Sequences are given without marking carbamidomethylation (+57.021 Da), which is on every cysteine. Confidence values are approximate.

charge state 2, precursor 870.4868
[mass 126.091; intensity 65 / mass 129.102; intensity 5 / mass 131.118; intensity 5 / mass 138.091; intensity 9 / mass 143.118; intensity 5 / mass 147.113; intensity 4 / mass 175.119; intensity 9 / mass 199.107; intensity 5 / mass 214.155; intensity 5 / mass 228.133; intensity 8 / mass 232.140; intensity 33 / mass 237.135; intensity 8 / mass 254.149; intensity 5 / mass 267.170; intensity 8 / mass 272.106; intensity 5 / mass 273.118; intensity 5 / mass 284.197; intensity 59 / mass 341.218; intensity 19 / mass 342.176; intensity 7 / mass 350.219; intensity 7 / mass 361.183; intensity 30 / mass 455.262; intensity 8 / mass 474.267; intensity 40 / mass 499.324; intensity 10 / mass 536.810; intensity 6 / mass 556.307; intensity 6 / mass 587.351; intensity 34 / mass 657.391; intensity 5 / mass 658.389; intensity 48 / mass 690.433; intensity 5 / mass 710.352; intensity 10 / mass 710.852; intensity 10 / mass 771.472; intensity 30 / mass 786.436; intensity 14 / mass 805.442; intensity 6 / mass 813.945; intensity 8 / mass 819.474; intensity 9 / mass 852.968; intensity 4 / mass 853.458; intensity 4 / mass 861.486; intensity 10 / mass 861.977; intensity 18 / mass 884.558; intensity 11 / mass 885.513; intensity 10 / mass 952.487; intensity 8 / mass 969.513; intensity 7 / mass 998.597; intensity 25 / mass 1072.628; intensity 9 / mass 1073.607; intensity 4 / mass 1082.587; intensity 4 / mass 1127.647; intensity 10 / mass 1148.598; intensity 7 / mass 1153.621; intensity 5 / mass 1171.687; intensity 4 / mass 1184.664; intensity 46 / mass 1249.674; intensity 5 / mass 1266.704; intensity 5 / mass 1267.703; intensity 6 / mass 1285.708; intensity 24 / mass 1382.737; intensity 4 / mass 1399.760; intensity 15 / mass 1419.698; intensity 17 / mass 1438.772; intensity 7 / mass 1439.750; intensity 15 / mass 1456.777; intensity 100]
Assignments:
175.119 → y1 +R
232.140 → y2 +G
361.183 → y3 +E
474.267 → y4 +L
587.351 → y5 +L
658.389 → y6 +A
771.472 → y7 +L
884.558 → y8 +L
998.597 → y9 +N
1127.647 → y10 +E
1184.664 → y11 +G
1285.708 → y12 +T
1399.760 → y13 +N
1456.777 → y14 +G
813.945 → y15++ +K[+42.0106]
284.197 → b2 +LK[+42.0106]
341.218 → b3 +G
455.262 → b4 +N
556.307 → b5 +T
1082.587 → b10
1153.621 → b11 +A
1266.704 → b12 +L
1267.703 → y12-H2O
1382.737 → y13-NH3
1438.772 → y14-H2O
1439.750 → y14-NH3
267.170 → b2-NH3
1249.674 → b12-NH3
861.486 → precursor-H2O++
861.977 → precursor-NH3++
228.133 → int. K[+42.0106]G
273.118 → int. GNT
342.176 → int. K[+42.0106]GN
126.091 → immonium K(ac)-NH3
143.118 → immonium K(ac)
Match: LK[+42.0106]GNTGENLLALLEGR
P(correct): 90%
Modifications: acetylation on K2; Chemical formula: C75H130N22O25; Monoisotopic mass: 1738.9577 Da; Precursor error: +0.7 ppm; Precursor neutral mass: 1738.959 Da

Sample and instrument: Experimental condition: method: data-dependent acquisition. The peptides come from proteins digested with trypsin. Fragmented by HCD.